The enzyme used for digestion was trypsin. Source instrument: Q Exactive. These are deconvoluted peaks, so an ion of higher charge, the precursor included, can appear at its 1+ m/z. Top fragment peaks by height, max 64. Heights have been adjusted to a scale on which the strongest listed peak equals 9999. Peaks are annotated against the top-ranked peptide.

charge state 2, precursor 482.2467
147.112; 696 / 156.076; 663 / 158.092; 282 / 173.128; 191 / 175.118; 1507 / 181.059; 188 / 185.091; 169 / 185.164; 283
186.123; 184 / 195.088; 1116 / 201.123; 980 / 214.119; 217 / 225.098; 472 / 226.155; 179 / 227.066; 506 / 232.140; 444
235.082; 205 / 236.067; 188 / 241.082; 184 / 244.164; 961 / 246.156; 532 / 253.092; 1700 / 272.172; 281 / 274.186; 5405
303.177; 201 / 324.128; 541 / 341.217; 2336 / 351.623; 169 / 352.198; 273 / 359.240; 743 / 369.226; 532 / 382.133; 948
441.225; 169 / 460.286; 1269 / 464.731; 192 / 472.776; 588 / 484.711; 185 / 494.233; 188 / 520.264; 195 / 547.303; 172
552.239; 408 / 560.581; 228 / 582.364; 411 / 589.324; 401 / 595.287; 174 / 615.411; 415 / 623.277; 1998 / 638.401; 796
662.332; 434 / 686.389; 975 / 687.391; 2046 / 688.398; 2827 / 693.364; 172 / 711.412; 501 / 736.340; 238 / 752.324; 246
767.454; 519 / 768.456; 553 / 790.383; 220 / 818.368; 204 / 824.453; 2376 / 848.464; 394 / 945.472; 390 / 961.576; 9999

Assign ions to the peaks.
y1 147.112
y2 244.164
y3 341.217
y6 582.364
y8 848.464
b2 253.092
b3 382.133
b5 552.239
b6 623.277
y2-H2O 226.155
b2-H2O 235.082
a2 225.098

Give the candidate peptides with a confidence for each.
DHELGAPPK
Est. probability: 0.99

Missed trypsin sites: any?
None.

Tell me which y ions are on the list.
y1, y2, y3, y6 and y8.

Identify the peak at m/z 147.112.
The peak at m/z 147.112 is assigned to y1, which represents the last residue (K), charge 1+.